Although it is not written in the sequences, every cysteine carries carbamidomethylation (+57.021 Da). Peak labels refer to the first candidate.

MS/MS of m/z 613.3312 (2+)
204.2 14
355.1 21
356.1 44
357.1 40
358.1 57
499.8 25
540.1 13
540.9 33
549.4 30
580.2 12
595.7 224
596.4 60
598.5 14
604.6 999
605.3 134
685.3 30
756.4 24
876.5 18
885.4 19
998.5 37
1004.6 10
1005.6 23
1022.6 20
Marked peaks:
y2 +GK 204.2
y6 685.3
y7 +A 756.4
y8 +E 885.4
y9 +I 998.5
y9^2 499.8
y10^2 +V 549.4
b9 1022.6
b8-NH3 876.5
b9-H2O 1004.6
b9-NH3 1005.6
precursor-H2O^2 604.6
Suggested sequence: QVIEASHKEGK
Conf.: 0.99
Precursor mass error: +1.3 ppm
Intensity explained: 66%
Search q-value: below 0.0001
Measured neutral mass: 1224.648 Da
Residues whose order the peaks leave open: S6-E9, G10-K11

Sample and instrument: Source organism: Staphylococcus aureus subsp. aureus str. Newman. Recorded for this sample: strain: Newman; material: cells; medium: chemically defined medium without methionine; treatment: methionine addition after methionine deprivation; dose: 10 mM methionine; time: 240 min after methionine addition; method: Orbitrap Elite, label-free. The peptides result from digestion with trypsin. The method of fragmentation was CID. Fragments were measured at unit resolution, so match them within 0.5 m/z.